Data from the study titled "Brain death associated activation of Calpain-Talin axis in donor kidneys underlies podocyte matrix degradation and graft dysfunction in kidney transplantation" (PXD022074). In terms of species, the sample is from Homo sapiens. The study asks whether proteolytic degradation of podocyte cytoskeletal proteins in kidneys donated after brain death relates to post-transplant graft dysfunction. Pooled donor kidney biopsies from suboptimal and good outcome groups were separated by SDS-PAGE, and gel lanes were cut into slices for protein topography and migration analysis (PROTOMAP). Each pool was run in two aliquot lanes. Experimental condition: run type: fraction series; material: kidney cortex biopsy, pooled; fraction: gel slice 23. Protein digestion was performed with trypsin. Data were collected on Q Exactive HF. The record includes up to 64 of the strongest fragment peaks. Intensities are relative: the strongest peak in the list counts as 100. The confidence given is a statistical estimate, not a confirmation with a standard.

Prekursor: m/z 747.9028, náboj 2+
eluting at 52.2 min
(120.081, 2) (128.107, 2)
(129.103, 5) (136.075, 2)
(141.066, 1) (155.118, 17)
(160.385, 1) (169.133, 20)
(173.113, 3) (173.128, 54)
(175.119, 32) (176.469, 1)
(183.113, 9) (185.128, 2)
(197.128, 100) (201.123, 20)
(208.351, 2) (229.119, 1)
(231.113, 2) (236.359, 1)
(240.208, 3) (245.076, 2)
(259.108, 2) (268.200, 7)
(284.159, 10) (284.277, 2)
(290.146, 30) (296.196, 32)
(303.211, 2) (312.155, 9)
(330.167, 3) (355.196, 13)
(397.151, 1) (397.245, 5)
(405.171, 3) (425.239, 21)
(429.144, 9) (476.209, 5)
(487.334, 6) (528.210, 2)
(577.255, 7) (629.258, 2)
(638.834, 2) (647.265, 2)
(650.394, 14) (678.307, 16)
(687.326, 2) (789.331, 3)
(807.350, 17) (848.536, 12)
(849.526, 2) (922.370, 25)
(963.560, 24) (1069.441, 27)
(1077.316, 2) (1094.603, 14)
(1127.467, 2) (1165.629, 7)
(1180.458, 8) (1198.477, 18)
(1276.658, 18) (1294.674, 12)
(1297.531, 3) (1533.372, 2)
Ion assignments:
  175.119 y1
  303.211 y2
  487.334 y4
  650.394 y5
  848.536 y7
  963.560 y8
  1094.603 y9
  1165.629 y10
  1294.674 y11
  201.123 b2
  330.167 b3
  647.265 b6
  1276.658 y11-H2O
  638.834 y11-H2O(2+)
  183.113 b2-H2O
  312.155 b3-H2O
  629.258 b6-H2O
  173.128 a2
  136.075 immonium Y
First choice: TVT(+27.99)AMDVVYALKR (confidence 90%)
Mass error: -0.1 ppm
Share of listed intensity explained: 36%
Bond coverage: 9 of 12
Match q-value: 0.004
Protein match: Histone H4 (H4C1, P62805)
Location: 81-93
Organism: Homo sapiens
Residues the ladder does not order: T1-V2, A10-L11